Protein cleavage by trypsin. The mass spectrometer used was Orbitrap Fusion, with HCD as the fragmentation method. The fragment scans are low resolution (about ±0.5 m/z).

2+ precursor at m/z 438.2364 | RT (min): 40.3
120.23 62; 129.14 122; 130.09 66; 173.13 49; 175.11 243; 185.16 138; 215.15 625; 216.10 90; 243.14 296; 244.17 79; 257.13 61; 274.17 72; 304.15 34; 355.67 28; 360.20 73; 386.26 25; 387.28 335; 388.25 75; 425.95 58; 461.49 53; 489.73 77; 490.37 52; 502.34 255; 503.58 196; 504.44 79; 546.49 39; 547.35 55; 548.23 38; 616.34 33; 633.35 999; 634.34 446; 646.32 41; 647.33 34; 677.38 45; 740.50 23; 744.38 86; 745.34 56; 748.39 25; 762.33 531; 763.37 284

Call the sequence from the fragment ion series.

Neutral precursor mass: 874.458 Da, from m/z 438.2364 at charge 2+.

y-ion ladder, read starting at the C-terminus, from H2O plus a proton (19.018):
y1 175.11: +156.09 = R
y2 274.17: +99.06 = V
y3 387.28: +113.11 = L/I
y4 502.34: +115.06 = D
y5 633.35: +131.01 = M
y6 762.33: +128.98 = E
Between the last y ion and the whole peptide (MH+): 113.14 = L/I

The assignment is LEMDLVR, and calculation gives its mass as 874.458 Da. The steps do not tell L from I, so the letters chosen there are not shown by the ladders.

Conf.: near certain, 99%
Explained peaks:
m/z 175.11: y1
m/z 215.15: a2
m/z 243.14: b2
m/z 257.13: y2-NH3
m/z 274.17: y2
m/z 387.28: y3
m/z 388.25: y3 M+1
m/z 502.34: y4
m/z 616.34: y5-NH3
m/z 633.35: y5
m/z 634.34: y5 M+1
m/z 744.38: y6-H2O
m/z 762.33: y6
m/z 763.37: y6 M+1